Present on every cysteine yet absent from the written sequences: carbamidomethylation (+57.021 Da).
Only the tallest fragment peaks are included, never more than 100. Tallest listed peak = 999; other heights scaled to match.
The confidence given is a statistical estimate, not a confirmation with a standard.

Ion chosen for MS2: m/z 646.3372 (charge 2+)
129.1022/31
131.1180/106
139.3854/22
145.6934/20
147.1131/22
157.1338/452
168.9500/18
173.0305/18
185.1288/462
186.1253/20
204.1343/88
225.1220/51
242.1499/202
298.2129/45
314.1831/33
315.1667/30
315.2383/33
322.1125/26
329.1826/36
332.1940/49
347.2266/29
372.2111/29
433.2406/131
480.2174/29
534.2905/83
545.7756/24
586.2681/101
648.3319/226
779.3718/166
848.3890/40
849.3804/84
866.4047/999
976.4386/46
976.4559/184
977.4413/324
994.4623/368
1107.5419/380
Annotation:
m/z 147.1131: y1+ +K
m/z 204.1343: y2+ +G
m/z 332.1940: y3+ +Q
m/z 433.2406: y4+ +T
m/z 534.2905: y5+ +T
m/z 648.3319: y6+ +N
m/z 779.3718: y7+ +M
m/z 866.4047: y8+ +S
m/z 994.4623: y9+ +Q
m/z 1107.5419: y10+ +L
m/z 185.1288: b2+ +AI
m/z 298.2129: b3+ +L
m/z 129.1022: y1-H2O+
m/z 186.1253: y2-H2O+
m/z 314.1831: y3-H2O+
m/z 315.1667: y3-NH3+
m/z 848.3890: y8-H2O+
m/z 849.3804: y8-NH3+
m/z 976.4559: y9-H2O+
m/z 977.4413: y9-NH3+
m/z 157.1338: a2+
m/z 242.1499: int(LQ)
m/z 329.1826: int(LQS)
Putative peptide: AILQSMNTTQGK
Confidence: confident
Modifications: none
Elemental formula: C53H94N16O19S
Cleavages seen: 10 of 11
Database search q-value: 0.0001
Neutral mass: 1290.660 Da
Order not shown by the fragments: A1-I2

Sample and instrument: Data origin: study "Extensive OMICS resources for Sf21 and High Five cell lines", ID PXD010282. Species in the dataset: Spodoptera frugiperda and Trichoplusia ni. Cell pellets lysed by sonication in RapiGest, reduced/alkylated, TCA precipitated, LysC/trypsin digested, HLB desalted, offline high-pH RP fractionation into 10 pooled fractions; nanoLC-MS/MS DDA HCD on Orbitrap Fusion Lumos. Experimental condition: strain: High Five; material: cells; extract: tryptic peptides, high pH reversed-phase prefractionated; method: MaxQuant Andromeda peak list, HCD FTMS. Proteins were cut into peptides with trypsin. Multiply charged fragments may be listed at their singly charged m/z, since the data were charge-deconvoluted.